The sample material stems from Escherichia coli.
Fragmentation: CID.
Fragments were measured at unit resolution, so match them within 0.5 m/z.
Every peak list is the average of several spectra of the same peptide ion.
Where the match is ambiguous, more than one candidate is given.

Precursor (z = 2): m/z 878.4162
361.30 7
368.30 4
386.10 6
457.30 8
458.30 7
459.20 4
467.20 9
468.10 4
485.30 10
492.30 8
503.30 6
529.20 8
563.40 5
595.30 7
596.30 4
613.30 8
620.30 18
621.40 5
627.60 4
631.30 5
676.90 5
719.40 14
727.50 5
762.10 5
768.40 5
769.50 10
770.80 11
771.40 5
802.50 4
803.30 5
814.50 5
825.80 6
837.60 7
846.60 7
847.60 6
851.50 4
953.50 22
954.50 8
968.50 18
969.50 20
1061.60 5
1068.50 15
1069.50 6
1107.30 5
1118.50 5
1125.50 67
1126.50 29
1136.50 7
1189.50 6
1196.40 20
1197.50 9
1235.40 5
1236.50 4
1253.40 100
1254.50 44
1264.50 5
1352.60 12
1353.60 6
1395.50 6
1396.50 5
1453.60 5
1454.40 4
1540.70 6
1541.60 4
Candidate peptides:
1. SQSTVGAGDSM(+15.99)VGAMTLK	0.99
Cleavages seen: 12 of 17
Protein match: ATP-dependent 6-phosphofructokinase isozyme 2 (pfkB, P06999)
Organism: Escherichia coli
Residues the ladder does not order: S1-Q2, S10-M11, G13-A14, T16-K18
Ion assignments: 361.30 = y3, 492.30 = y4, 620.30 = y6, 719.40 = y7, 953.50 = y9, 1068.50 = y10, 1125.50 = y11, 1196.40 = y12, 1253.40 = y13, 1352.60 = y14, 676.90 = y14²⁺, 1453.60 = y15, 727.50 = y15²⁺, 1540.70 = y16, 770.80 = y16²⁺, 503.30 = b5, 631.30 = b7, 803.30 = b9, 1136.50 = b12, 1264.50 = b14, 1395.50 = b15, 386.10 = b4-H2O, 485.30 = b5-H2O, 613.30 = b7-H2O, 1118.50 = b12-H2O, 621.40 = y6 isotope, 954.50 = y9 isotope, 1069.50 = y10 isotope, 1126.50 = y11 isotope, 1197.50 = y12 isotope, 1254.50 = y13 isotope, 1353.60 = y14 isotope, 1396.50 = b15 isotope, 1454.40 = y15 isotope, 1541.60 = y16 isotope